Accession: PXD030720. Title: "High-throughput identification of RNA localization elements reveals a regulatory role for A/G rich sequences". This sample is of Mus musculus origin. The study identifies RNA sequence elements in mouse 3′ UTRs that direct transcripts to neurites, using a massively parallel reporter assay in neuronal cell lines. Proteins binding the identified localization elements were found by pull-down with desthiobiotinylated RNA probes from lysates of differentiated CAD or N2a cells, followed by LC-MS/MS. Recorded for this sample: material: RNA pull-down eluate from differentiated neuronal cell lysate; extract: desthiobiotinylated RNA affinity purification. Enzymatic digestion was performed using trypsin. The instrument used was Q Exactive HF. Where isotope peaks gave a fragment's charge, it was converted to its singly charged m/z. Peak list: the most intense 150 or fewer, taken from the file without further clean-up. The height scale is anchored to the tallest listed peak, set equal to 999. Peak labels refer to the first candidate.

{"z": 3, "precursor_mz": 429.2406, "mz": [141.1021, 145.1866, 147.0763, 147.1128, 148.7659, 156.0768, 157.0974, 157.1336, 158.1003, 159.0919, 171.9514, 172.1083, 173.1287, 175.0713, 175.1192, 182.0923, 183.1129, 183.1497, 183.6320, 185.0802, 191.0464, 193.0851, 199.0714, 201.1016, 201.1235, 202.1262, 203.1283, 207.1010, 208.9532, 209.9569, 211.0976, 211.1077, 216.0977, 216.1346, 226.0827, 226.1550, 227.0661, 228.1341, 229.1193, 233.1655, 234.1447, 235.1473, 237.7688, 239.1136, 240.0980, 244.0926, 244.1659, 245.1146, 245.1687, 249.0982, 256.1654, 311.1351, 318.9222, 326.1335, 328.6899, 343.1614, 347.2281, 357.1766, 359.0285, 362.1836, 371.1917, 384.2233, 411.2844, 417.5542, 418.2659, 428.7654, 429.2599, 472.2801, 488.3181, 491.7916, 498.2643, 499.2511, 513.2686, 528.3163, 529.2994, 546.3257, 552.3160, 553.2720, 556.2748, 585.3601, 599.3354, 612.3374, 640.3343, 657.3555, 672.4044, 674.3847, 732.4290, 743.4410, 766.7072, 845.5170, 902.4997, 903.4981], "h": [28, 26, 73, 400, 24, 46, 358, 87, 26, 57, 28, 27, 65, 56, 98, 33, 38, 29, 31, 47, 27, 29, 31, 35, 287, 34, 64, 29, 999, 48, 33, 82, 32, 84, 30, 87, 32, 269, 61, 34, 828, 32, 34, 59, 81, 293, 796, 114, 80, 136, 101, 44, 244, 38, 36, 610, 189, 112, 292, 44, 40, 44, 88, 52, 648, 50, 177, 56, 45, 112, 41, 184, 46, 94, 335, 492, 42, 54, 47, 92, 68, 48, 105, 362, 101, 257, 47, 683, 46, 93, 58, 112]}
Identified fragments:
147.1128	y1
157.0974	b2
158.1003	b2 iso1
201.1235	y4-NH3++
216.1346	y2-H2O
234.1447	y2
235.1473	y2 iso1
256.1654	b3
328.6899	y6-H2O++
343.1614	internal VQD
347.2281	y3
357.1766	internal QDL
384.2233	b4
418.2659	y4
499.2511	b5
528.3163	y5-H2O
529.2994	y5-NH3
546.3257	y5
612.3374	b6
657.3555	y6-NH3
674.3847	y6
902.4997	y8
What it could be:
  GVVQDLQQAISK (confidence 0.99)
Formula: C55H96N16O19
Calculated mass: 1284.7038 Da
Mass error: -2.9 ppm
Share of listed intensity explained: 44%
Bond coverage: 10 of 11
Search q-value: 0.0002
Source protein: Elongation factor 1-delta (Eef1d, P57776)
Location: 96-107
Organism: Mus musculus
Neutral mass: 1284.700 Da